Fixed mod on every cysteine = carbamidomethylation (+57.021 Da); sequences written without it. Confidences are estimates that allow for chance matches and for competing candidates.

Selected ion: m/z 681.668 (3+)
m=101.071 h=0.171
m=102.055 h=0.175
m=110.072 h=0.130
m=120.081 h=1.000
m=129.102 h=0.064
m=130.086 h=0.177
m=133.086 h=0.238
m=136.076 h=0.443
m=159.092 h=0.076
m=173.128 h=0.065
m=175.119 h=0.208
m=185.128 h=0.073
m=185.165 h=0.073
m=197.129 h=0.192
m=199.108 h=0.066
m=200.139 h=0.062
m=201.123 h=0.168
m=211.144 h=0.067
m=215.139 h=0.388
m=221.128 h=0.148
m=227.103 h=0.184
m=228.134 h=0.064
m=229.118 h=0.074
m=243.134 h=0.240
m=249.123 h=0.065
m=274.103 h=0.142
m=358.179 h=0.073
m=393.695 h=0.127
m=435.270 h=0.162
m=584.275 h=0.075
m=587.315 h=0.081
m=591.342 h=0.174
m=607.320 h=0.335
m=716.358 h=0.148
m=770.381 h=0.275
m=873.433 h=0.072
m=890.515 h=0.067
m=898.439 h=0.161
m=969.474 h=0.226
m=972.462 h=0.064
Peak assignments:
175.119 y1
435.270 y3
607.320 y5
770.381 y6
898.439 y7
969.474 y8
243.134 b2
102.055 a1
215.139 a2
199.108 int(PE-28)
211.144 int(LP)
221.128 int(TF-28)
227.103 int(PE)
249.123 int(TF)
358.179 int(PLM(ox))
584.275 int(PEPLM(ox))
101.071 imm(Q)
120.081 imm(F)
136.076 imm(Y)
Match: ELPEPLM(ox)TFAQYGDFLR
Estimated probability: 0.90
Mods: oxidation on M7
Elemental formula: C94H139N21O28S
Protein's organism: Homo sapiens

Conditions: In terms of species, the sample is from Homo sapiens. Sample conditions: strain: Kit225; material: T-cells; silac mix: unstimulated (light), IL-2 5 min (medium), IL-15 5 min (heavy); method: triple SILAC, Q Exactive; extract: phosphotyrosine immunoprecipitation. Proteolytic enzyme: trypsin. Note that fragmentation was by HCD.